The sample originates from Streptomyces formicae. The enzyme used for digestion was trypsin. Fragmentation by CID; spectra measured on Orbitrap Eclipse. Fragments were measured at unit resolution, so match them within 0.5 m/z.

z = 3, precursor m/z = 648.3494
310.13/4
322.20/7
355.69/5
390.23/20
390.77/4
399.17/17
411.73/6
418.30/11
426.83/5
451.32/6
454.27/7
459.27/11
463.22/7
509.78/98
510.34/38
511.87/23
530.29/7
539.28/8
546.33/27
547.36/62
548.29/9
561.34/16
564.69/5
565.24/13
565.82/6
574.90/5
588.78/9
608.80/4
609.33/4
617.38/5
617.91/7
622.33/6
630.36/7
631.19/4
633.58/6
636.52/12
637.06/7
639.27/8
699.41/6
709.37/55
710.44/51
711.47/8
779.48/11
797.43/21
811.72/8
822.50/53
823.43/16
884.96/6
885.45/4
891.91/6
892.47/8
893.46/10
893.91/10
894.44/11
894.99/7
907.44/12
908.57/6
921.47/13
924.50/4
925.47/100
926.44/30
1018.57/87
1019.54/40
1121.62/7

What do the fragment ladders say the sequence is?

For precursor m/z 648.3494 and charge 3+: neutral mass 1942.026 Da.

y ions: C-terminus first, starting mass water plus a proton (19.018):
y2 322.20: +303.18 = a gap consistent with F + R, or M(+15.99) + R
y3 459.27: +137.07 = H
y4 546.33: +87.06 = S
y5 709.37: +163.04 = Y
y6 822.50: +113.13 = L/I
y7 921.47: +98.97 = V
y8 1018.57: +97.10 = P
The whole peptide (MH+) lies 924.46 above the last y ion, matching a stretch that the mass alone does not identify

Here is the b series, read from the N-terminus and starting from a proton (1.007):
b1 418.30: +417.29 = L/I with the terminal +304.21
b2 547.36: +129.06 = E
b4 797.43: +250.07 = a gap consistent with H + L/I, or S + Y
b5 925.47: +128.04 = Q
b7 1121.62: +196.15 = a gap consistent with P + V

That gives [+304.2071]-LE[250.07]QPVLYSH[303.18]; these steps do not settle the rest. L = Leu or Ile.

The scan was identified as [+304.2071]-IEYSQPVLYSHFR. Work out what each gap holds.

Gap 250.07 -> YS (250.095)
Gap 303.18 -> FR (303.170)
Calculated mass 1942.027 Da; observed 1942.026 Da.

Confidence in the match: 0.99
Assignments: 925.47 = b5 | 509.78 = y8++ | 1018.57 = y8 | 547.36 = b2 | 709.37 = y5 | 822.50 = y6 | 1019.54 = y8 isotope | 926.44 = b5 isotope | 546.33 = y4 | 511.87 = b6++ | 797.43 = b4 | 390.23 = a1 | 561.34 = b7++ | 823.43 = y6 isotope | 921.47 = y7 | 907.44 = b5-H2O | 779.48 = b4-H2O | 418.30 = b1 | 459.27 = y3 | 548.29 = b2 isotope | 1121.62 = b7 | 322.20 = y2 | 411.73 = y6++ | 884.96 = b12++ | 617.38 = y10++